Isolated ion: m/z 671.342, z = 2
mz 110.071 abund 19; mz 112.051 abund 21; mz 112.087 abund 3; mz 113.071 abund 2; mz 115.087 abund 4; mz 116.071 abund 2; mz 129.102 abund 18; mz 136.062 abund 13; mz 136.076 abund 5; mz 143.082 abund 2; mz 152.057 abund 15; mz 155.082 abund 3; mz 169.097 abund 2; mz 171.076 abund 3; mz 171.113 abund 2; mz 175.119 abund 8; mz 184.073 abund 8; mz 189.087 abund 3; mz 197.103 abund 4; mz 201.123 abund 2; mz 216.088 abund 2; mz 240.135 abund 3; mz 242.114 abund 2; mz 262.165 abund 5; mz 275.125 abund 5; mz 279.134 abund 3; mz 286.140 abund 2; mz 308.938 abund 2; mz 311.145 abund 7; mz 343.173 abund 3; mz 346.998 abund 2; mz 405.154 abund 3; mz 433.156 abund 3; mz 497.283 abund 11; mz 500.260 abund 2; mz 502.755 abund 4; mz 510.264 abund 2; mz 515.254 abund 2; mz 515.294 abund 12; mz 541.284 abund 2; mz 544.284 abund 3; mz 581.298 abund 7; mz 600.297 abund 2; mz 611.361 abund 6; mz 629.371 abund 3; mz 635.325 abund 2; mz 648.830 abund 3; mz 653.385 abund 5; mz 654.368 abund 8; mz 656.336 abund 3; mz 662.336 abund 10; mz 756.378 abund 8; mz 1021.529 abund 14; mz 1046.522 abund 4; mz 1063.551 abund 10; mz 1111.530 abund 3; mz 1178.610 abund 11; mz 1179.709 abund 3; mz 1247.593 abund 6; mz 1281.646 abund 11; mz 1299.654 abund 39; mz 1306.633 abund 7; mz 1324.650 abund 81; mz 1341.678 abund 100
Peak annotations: 279.134: y2 +PY, 756.378: y6, 500.260: y8^2+ +SR, 343.173: b3 +GRE, 1063.551: b9, 1111.530: y9-17, 197.103: b2-17, 1046.522: b9-17, 662.336: precursor-18^2+, 1341.678: precursor, 110.071: immonium H, 112.087: immonium R-17, 136.076: immonium Y
Putative peptide: GRESRPHSRPY
Match probability: 90%
Formula: C56H88N22O17
Theoretical neutral mass: 1340.6698 Da
Share of listed intensity explained: 31%
Bond coverage: 3 of 10
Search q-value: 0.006
Organism: Homo sapiens
Measured neutral mass: 1340.669 Da
Stretches of unproven order: G1-E3, S4-R5, P6-R9, P10-Y11

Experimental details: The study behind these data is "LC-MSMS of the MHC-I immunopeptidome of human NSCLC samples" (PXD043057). This sample is of Homo sapiens origin. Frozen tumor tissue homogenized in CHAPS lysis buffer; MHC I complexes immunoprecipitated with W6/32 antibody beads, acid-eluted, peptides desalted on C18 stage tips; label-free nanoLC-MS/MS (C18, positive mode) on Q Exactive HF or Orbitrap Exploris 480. The sample: material: lung tumor tissue; clinical group: non-small cell lung carcinoma; extract: MHC class I immunoprecipitation (W6/32), eluted peptides. Digestion protocol: none (no protease).